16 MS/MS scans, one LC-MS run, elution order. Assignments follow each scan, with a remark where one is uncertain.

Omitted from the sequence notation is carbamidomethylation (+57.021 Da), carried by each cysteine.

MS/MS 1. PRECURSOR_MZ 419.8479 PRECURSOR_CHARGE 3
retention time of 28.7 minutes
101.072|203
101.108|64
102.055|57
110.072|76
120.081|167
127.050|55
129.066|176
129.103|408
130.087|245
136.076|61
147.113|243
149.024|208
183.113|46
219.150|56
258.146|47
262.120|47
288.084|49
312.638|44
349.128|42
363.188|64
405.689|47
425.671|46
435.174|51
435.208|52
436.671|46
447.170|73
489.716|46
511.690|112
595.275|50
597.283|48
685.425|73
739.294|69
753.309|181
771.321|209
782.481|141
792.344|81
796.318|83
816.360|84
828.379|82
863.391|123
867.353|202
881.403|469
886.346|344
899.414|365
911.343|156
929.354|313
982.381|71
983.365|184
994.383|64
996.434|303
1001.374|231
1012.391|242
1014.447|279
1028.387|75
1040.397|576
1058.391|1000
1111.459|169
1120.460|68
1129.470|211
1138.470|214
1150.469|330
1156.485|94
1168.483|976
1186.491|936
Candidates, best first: unidentified

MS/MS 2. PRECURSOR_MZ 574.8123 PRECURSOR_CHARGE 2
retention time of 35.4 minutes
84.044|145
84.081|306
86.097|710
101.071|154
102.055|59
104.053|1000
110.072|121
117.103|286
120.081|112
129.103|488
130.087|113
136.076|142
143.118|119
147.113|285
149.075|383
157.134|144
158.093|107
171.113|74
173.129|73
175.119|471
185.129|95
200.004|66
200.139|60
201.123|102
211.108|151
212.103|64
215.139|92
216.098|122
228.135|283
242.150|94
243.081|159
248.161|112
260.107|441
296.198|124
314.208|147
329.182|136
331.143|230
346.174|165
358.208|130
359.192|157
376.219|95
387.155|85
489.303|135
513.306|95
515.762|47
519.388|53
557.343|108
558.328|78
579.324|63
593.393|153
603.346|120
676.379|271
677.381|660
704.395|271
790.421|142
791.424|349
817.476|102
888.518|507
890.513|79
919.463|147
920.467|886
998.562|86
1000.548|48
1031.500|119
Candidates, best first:
- MQALTNLQTK with an M+1 precursor | 0.99
Ion assignments: Q-NH3 immonium at 84.044, K-NH3 immonium at 84.081, L/I immonium at 86.097, Q immonium at 101.071, M immonium at 104.053, y_1-H2O at 129.103, y_1-NH3 at 130.087, y_1 at 147.113, b_2-NH3 at 243.081, y_2 at 248.161, b_2 at 260.107, int LTN at 329.182, b_3 at 331.143, y_3-H2O at 358.208, y_3-NH3 at 359.192, y_3 at 376.219, y_4 at 489.303, y_5 at 603.346, y_6 at 704.395, y_7 at 817.476, y_8 at 888.518, y_9-H2O at 998.562

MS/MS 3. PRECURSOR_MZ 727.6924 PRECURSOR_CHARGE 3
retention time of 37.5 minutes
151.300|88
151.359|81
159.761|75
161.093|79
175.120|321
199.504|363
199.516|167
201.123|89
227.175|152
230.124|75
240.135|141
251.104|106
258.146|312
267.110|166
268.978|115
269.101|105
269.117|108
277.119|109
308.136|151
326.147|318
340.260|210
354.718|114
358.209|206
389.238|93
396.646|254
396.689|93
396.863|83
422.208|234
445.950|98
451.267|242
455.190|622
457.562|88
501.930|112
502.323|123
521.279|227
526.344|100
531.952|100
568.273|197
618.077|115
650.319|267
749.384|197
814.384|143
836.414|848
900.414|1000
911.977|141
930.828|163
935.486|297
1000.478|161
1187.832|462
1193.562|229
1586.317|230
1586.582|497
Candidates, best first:
- TSHEIQKVEEVSYEVM[Oxidation]QK with an M+1 precursor | 0.90
Ion assignments: a_2 at 161.093, y_2-NH3 at 258.146, b_3-H2O at 308.136, b_3 at 326.147, y_3-CH4SO at 358.209, y_3 at 422.208, b_4 at 455.190, y_4 at 521.279, b_5 at 568.273, y_5 at 650.319, y_6-CH4SO at 749.384, y_7-CH4SO at 836.414, y_7 at 900.414, y_8-CH4SO at 935.486

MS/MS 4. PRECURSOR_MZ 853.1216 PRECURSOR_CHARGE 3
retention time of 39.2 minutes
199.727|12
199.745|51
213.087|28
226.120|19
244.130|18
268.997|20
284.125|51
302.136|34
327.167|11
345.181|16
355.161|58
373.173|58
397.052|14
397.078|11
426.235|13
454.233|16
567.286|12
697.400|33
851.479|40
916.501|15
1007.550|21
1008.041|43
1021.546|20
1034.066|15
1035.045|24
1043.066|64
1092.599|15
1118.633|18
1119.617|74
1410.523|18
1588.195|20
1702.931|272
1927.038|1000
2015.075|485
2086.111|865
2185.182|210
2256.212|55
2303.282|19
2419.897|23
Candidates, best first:
- ETAAVASPQPSATARPPVQAPTGPVR with an M+1 precursor | 0.90
Ion assignments: b_2-H2O at 213.087, int PQ at 226.120, int TAA at 244.130, b_3-H2O at 284.125, b_3 at 302.136, int APTG at 327.167, a_4 at 345.181, b_4-H2O at 355.161, b_4 at 373.173, b_5-H2O at 454.233, y_7 at 697.400, y_17(2+) at 851.479, y_20(2+) at 1007.550, y_21-H2O(2+) at 1034.066, y_21(2+) at 1043.066, y_22(2+) at 1092.599, y_11 at 1118.633, y_23-NH3(2+) at 1119.617, y_19 at 1927.038

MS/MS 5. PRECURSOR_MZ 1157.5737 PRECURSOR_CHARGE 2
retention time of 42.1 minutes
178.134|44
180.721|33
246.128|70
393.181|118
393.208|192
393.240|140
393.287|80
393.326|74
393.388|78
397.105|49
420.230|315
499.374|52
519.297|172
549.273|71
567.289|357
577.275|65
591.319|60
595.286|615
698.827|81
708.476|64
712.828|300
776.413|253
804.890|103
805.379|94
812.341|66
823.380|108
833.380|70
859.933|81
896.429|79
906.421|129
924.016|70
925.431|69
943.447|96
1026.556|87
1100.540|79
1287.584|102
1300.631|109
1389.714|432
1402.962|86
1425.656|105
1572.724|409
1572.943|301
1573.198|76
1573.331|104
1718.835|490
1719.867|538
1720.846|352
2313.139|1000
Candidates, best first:
- IGSAEHPMTPEHHIAWVCLK with an M+1 precursor | 0.99
Ion assignments: y_3 at 420.230, y_4 at 519.297, a_6 at 567.289, b_6-H2O at 577.275, b_6 at 595.286, b_13(2+) at 712.828, y_6 at 776.413, b_15(2+) at 804.890, b_8-H2O at 805.379, b_8 at 823.380, y_14(2+) at 859.933, b_9-H2O at 906.421, y_8 at 1026.556, y_19(2+) at 1100.540, b_12 at 1287.584, y_11 at 1389.714, p at 2313.139

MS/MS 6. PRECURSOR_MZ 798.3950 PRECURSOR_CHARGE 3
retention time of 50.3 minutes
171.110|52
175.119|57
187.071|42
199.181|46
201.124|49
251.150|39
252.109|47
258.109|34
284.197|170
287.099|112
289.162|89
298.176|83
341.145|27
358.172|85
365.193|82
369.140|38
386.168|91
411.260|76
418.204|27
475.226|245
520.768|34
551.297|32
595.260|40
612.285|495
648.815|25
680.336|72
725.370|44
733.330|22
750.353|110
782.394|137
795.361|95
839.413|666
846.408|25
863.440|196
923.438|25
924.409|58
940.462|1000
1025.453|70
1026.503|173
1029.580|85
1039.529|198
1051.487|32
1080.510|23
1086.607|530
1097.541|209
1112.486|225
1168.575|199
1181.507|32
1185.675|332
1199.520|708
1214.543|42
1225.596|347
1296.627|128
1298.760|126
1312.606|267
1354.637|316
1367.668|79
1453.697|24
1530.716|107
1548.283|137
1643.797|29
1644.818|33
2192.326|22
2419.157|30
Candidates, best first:
- N[Deamidated]GNVINHLYAAGEVTGGIHGENR | 0.70
- NGN[Deamidated]VINHLYAAGEVTGGIHGENR | 0.30
Ion assignments for the first candidate: y_1 at 175.119, int GE at 187.071, int VT at 201.124, int HL at 251.150, int NH at 252.109, int AGE at 258.109, b_3 at 287.099, y_2 at 289.162, a_4 at 358.172, int INH at 365.193, b_4-NH3 at 369.140, b_4 at 386.168, y_3 at 418.204, y_4 at 475.226, y_5-NH3 at 595.260, y_5 at 612.285, y_13(2+) at 648.815, y_6 at 725.370, b_7-NH3 at 733.330, b_7 at 750.353, y_7 at 782.394, y_8 at 839.413, b_8-NH3 at 846.408, b_8 at 863.440, y_9-NH3 at 923.438, y_9 at 940.462, b_9 at 1026.503, y_10 at 1039.529, b_10-NH3 at 1080.510, b_10 at 1097.541, b_11 at 1168.575, b_12 at 1225.596, y_13 at 1296.627, b_13 at 1354.637, y_14 at 1367.668, b_14 at 1453.697

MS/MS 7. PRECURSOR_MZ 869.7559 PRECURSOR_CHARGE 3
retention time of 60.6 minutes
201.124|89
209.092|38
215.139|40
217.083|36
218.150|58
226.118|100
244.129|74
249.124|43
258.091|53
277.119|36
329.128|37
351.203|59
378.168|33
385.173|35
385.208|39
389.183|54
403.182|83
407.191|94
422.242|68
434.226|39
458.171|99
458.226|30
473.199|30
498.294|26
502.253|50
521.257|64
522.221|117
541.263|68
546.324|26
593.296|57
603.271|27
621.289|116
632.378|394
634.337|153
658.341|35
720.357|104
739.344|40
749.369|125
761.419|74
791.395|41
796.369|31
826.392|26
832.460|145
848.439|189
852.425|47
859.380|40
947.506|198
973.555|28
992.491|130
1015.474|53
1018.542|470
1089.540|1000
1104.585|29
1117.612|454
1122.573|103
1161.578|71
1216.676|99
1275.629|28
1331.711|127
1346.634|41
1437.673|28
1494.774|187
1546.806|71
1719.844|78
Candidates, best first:
- TVSDVGVGDTITDANAPCAEPLAGFK with an M+2 precursor | 0.70
- TVSDVGVGDTITDAN[Deamidated]APCAEPLAGFK with an M+1 precursor | 0.20
Ion assignments for the first candidate: b_2 at 201.124, int APC at 329.128, y_3 at 351.203, b_4-H2O at 385.173, b_4 at 403.182, y_4 at 422.242, int PCAE at 458.171, b_5 at 502.253, b_6-H2O at 541.263, y_6 at 632.378, b_7 at 658.341, y_7 at 761.419, y_8 at 832.460, y_9 at 992.491, y_20-NH3(2+) at 1015.474, y_10 at 1089.540

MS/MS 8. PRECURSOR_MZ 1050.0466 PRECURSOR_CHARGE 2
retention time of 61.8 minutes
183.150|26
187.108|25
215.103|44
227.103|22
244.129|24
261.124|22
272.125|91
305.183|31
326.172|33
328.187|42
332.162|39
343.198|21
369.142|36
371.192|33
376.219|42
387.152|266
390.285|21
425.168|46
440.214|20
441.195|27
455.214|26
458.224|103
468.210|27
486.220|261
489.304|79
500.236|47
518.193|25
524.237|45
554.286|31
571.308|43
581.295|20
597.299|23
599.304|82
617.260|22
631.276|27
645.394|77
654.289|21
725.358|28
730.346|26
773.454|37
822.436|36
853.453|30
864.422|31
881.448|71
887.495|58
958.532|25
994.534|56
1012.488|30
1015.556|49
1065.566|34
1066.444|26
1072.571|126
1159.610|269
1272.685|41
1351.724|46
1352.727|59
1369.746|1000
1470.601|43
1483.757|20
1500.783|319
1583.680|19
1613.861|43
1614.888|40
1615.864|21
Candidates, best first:
- N[Deamidated]GVDVIMPISGGANQGVIASAK | 0.98
Ion assignments: int VD-CO at 187.108, int VD at 215.103, a_3 at 244.129, b_3 at 272.125, y_3 at 305.183, int DVI at 328.187, int IASA at 343.198, b_4-H2O at 369.142, int GVDV at 371.192, y_4 at 376.219, b_4 at 387.152, a_5 at 458.224, b_5-H2O at 468.210, b_5 at 486.220, y_5 at 489.304, y_13-H2O(2+) at 571.308, b_6-H2O at 581.295, b_6 at 599.304, y_7 at 645.394, b_7 at 730.346, y_8 at 773.454, y_9 at 887.495, y_10 at 958.532, y_11 at 1015.556, y_12 at 1072.571, y_13 at 1159.610, y_14 at 1272.685, y_15-H2O at 1351.724, y_15-NH3 at 1352.727, y_15 at 1369.746, y_16-NH3 at 1483.757, y_16 at 1500.783, y_17 at 1613.861

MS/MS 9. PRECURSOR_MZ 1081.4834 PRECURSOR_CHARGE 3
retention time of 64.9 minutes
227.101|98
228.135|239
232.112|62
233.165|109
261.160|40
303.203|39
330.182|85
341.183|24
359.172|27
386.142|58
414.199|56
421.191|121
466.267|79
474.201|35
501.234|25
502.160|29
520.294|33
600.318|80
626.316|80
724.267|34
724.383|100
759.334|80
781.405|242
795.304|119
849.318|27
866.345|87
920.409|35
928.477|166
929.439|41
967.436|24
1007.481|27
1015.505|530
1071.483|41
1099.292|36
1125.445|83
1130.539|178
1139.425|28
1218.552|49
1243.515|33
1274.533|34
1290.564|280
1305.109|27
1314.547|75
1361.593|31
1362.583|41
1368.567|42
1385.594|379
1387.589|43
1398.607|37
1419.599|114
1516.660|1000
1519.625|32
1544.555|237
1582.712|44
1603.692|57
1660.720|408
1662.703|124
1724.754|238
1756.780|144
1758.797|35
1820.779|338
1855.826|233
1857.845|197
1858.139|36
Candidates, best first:
- LFCVAGDDNHNAAPVGSPECDSFGGFTMIR with an M+1 precursor | 0.99
Ion assignments: int VAG at 228.135, a_2 at 233.165, b_2 at 261.160, int PVGS at 341.183, b_3 at 421.191, int PECD at 502.160, y_4 at 520.294, y_6 at 724.383, y_7 at 781.405, y_17-NH3(2+) at 920.409, y_8 at 928.477, b_19-H2O(2+) at 967.436, y_9 at 1015.505, y_10 at 1130.539, b_11 at 1243.515, y_11 at 1290.564, b_12 at 1314.547, b_26(2+) at 1361.593, b_13-NH3 at 1368.567, b_13 at 1385.594, y_12 at 1419.599, y_13 at 1516.660, y_14 at 1603.692, y_15 at 1660.720

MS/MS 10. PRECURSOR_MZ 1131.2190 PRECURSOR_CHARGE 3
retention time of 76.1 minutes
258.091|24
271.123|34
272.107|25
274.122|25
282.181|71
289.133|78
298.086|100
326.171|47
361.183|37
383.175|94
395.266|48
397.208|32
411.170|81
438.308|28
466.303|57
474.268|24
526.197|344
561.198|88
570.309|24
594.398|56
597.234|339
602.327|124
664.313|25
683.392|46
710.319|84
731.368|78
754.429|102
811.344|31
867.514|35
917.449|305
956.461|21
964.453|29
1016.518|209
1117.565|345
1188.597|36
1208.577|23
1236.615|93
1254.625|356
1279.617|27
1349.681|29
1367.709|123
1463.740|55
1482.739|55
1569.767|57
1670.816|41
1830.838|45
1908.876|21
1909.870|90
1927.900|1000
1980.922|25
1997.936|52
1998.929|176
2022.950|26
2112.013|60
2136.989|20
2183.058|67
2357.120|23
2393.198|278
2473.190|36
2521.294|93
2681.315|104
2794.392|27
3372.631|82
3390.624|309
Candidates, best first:
- TGGAWKSKEAPSLNEGM[Oxidation]HTLVLNYEDNLGN[Deamidated]K with an M+1 precursor | 0.20
- TGGAWKSKEAPSLNEGM[Oxidation]HTLVLN[Deamidated]YEDNLGNK with an M+1 precursor | 0.15
- TGGAWKSKEAPSLNEGM[Oxidation]HTLVLNYEDN[Deamidated]LGNK with an M+1 precursor | 0.15
- something unlisted | 0.50
Ion assignments for the first candidate: b_10 at 1016.518, y_11 at 1279.617, b_19-H2O at 1980.922, b_19 at 1998.929, b_20 at 2112.013, y_21-H2O at 2357.120, p at 3390.624

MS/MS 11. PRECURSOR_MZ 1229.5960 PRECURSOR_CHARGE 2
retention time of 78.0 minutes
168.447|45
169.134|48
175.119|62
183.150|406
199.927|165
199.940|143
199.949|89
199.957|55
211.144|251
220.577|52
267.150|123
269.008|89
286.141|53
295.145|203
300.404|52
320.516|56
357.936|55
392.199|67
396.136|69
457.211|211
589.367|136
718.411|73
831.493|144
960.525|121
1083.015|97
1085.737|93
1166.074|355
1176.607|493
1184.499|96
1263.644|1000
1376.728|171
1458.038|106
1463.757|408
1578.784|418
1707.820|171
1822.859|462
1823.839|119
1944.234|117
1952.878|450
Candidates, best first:
- FFPIMDEN[Deamidated]SLSSEELELTTVR | 0.99
Ion assignments: y_1 at 175.119, int PI-CO at 183.150, int PI at 211.144, a_2 at 267.150, b_2 at 295.145, b_3 at 392.199, int PIMD at 457.211, y_5 at 589.367, y_6 at 718.411, y_7 at 831.493, y_8 at 960.525, y_10 at 1176.607, y_11 at 1263.644, y_12 at 1376.728, y_13 at 1463.757, y_14 at 1578.784, y_15 at 1707.820, y_16 at 1822.859

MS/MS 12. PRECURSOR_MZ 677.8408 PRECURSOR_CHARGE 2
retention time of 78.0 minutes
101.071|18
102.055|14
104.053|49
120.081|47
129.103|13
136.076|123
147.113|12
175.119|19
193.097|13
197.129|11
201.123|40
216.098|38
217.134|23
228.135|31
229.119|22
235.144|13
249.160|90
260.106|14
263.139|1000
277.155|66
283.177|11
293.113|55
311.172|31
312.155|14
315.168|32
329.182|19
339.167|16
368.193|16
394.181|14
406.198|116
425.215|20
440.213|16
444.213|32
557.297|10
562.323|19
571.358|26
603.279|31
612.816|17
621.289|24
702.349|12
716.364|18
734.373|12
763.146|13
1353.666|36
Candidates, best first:
- IYELSQVAGMPF | 0.70
- something unlisted | 0.30
Ion assignments: Q immonium at 101.071, E immonium at 102.055, M immonium at 104.053, F immonium at 120.081, Y immonium at 136.076, int LS at 201.123, int SQ at 216.098, int QV at 228.135, a_2 at 249.160, int AGM at 260.106, y_2 at 263.139, b_2 at 277.155, int YE at 293.113, int LSQ-H2O at 311.172, int SQV at 315.168, int LSQ at 329.182, y_3 at 394.181, b_3 at 406.198, b_6-H2O at 716.364, b_6 at 734.373

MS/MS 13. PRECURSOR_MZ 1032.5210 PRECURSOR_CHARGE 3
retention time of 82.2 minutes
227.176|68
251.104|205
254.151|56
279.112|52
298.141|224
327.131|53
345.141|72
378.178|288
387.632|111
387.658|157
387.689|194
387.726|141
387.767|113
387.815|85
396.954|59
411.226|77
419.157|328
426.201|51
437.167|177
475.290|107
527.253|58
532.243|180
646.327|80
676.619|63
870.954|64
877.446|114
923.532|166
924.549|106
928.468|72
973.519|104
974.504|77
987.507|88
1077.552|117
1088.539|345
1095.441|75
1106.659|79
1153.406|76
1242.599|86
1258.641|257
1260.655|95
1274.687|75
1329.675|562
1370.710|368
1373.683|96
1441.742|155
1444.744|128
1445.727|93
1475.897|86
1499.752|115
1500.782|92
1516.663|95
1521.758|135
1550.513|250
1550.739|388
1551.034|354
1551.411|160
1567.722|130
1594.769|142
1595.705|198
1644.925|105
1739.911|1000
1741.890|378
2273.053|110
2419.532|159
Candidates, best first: unknown

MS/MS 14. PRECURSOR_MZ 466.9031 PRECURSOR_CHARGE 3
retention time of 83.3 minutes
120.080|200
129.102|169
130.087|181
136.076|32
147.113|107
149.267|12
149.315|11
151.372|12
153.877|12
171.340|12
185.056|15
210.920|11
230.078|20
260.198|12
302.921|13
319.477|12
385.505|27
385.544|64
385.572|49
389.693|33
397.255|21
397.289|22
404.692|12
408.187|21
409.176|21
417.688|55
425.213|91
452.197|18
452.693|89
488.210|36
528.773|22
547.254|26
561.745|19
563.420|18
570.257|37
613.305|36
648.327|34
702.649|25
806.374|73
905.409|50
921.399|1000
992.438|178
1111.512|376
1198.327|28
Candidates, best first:
- DNLLAQLDAFIK with a calcium ion in place of two protons (+37.947 Da) (unlocalised) | 0.90
Ion assignments: F immonium at 120.080, y_1-H2O at 129.102, y_1-NH3 at 130.087, y_1 at 147.113, b_2 at 230.078, y_2 at 260.198, y_9(2+) at 528.773, b_8 at 921.399, b_9 at 992.438

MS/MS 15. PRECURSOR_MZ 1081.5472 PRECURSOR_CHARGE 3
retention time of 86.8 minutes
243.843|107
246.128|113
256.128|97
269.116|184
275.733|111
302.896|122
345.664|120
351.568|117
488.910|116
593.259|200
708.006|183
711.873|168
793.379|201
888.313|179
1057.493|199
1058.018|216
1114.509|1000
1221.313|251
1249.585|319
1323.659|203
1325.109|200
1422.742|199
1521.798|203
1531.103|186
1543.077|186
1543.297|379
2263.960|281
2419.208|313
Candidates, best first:
- VTTCLNPLHTTLAVYGCLLGYTSIADEMK with an M+1 precursor | 0.60
- something unlisted | 0.40
Ion assignments: y_5 at 593.259, b_13(2+) at 711.873, y_7 at 793.379, y_9 at 1057.493, y_10 at 1114.509, y_12-NH3 at 1323.659, b_13 at 1422.742, b_14 at 1521.798

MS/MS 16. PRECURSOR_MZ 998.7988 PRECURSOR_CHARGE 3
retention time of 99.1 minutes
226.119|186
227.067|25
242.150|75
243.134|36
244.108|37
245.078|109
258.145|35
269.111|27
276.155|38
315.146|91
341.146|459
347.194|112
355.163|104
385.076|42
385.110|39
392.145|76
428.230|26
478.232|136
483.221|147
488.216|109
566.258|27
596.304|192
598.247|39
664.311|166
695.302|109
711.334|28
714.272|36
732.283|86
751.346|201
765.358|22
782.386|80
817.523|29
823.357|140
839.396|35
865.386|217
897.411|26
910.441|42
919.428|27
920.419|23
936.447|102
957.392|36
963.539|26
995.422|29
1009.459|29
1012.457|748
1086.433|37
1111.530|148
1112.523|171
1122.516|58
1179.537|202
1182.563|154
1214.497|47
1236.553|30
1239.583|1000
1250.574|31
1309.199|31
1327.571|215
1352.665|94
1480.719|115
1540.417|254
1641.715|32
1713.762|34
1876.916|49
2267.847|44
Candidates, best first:
- EDFPQDPQEQLWGAIGAVFNSWMAEK with an M+1 precursor | 0.99
Ion assignments: int PQ at 226.119, b_2-H2O at 227.067, int QL at 242.150, int WG at 244.108, b_2 at 245.078, y_2-H2O at 258.145, y_2 at 276.155, int WGA at 315.146, int PQD at 341.146, y_3 at 347.194, int PQE at 355.163, b_3 at 392.145, int QLW at 428.230, y_4 at 478.232, int PQEQ at 483.221, int DFPQ at 488.216, int PQDPQ at 566.258, int PQEQL at 596.304, y_5 at 664.311, int PQDPQE at 695.302, b_6-H2O at 714.272, b_6 at 732.283, y_6 at 751.346, int PQEQLW at 782.386, y_7 at 865.386, b_8 at 957.392, y_8-NH3 at 995.422, y_8 at 1012.457, b_9 at 1086.433, y_9 at 1111.530, y_10 at 1182.563, b_10 at 1214.497, y_11 at 1239.583, b_11 at 1327.571, y_12 at 1352.665, y_14 at 1480.719, b_14 at 1641.715

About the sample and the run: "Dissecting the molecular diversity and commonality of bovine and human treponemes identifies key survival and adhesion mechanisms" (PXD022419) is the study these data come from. Sample details: organism: Treponema phagedenis; material: cell pellet. Protease used: trypsin. MS instrument: Q Exactive.